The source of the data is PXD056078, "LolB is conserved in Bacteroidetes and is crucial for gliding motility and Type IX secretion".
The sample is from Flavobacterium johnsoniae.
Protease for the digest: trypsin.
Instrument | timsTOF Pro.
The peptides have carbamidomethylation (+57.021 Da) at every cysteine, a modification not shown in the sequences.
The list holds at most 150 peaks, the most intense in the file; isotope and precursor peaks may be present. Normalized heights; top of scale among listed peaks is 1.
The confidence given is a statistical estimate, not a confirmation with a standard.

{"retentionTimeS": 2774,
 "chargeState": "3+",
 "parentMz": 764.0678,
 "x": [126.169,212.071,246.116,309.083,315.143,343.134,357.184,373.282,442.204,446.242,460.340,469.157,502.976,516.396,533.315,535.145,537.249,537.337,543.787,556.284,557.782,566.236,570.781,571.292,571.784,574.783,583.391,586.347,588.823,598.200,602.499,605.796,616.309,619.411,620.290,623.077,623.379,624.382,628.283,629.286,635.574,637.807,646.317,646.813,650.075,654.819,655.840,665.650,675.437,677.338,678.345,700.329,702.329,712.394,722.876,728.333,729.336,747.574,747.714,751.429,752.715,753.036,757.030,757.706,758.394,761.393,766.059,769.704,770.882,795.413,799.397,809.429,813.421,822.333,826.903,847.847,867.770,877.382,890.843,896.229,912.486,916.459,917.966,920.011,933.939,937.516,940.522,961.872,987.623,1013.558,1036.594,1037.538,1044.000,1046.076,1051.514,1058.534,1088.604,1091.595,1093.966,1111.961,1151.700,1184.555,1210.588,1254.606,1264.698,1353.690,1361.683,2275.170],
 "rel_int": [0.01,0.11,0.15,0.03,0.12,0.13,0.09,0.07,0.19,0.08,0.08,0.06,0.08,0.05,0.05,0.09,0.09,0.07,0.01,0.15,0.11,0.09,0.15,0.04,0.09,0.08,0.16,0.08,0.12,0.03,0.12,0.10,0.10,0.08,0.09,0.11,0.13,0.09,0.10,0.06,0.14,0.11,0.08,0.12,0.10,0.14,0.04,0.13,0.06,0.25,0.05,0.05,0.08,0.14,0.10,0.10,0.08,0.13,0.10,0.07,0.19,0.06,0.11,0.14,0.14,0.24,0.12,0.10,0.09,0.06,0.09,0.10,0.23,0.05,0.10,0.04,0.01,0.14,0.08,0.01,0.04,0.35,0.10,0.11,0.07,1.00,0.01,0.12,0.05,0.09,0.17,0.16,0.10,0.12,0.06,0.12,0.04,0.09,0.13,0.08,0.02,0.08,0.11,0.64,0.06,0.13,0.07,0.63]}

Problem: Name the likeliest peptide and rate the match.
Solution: AEIDRDIVNNNVWQSYLLK [near certain, 99%]

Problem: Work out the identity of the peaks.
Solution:
* 937.516 = y7+
* 1254.606 = b11+
* 677.338 = b12++
* 761.393 = b13-H2O++
* 813.421 = b7+
* 442.204 = int(VNNN)
* 1036.594 = y8+
* 570.781 = b10++
* 758.394 = p-NH3+++
* 623.379 = y5+
* 1353.690 = b12+
* 624.382 = y5+ isotope
* 373.282 = y3+
* 751.429 = y6+
* 1361.683 = y11-NH3+
* 795.413 = b7-H2O+
* 1264.698 = y10+
* 700.329 = b6+
* 912.486 = b8+

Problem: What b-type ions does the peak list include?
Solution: b6, b7, b8, b10, b11 and b12.

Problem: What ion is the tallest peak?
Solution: Peak m/z 937.516 -> y7+: the last 7 residues (WQSYLLK), charge 1+.

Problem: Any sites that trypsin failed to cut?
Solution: 1: after R5.